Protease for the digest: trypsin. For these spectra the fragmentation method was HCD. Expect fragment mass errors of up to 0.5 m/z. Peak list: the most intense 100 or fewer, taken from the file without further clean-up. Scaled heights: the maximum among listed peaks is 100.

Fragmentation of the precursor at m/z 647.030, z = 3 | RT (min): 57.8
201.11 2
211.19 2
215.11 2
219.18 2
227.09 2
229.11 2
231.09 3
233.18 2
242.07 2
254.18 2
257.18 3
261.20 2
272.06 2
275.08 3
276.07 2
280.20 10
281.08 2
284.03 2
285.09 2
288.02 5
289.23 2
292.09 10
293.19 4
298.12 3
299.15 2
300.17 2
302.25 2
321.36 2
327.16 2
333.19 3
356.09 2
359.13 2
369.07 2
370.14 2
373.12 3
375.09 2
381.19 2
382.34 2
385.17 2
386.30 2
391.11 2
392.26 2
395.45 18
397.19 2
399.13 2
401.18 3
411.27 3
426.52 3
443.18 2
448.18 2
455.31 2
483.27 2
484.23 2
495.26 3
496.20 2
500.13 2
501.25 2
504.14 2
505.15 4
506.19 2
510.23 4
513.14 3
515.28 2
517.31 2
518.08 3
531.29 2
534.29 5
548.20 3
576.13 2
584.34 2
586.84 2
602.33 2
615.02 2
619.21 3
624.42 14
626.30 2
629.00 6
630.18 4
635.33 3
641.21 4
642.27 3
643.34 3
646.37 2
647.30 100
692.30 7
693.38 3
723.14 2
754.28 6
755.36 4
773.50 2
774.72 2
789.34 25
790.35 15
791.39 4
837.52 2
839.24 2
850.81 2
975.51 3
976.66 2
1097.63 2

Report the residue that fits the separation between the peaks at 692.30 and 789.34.
Subtraction gives 97.04, which matches the residue mass of proline (P) (97.05).

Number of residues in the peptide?
Residue count: 19.

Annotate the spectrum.
  504.14 y_4
  635.33 y_5
  692.30 y_6
  789.34 y_7
  395.45 y_7^2+
  975.51 y_9
  201.11 b_2
  385.17 b_4
  513.14 b_5
  584.34 b_6
  754.28 b_8
  426.52 b_9^2+
  576.13 b_12^2+
  624.42 b_13^2+
  254.18 b_3-H2O
  495.26 b_5-H2O
  517.31 b_11-H2O^2+
  693.38 y_6 isotope
  755.36 b_8 isotope
  790.35 y_7 isotope
  976.66 y_9 isotope

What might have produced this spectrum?
LSALQAGLPLSVPGMTIDR (firm, 99%)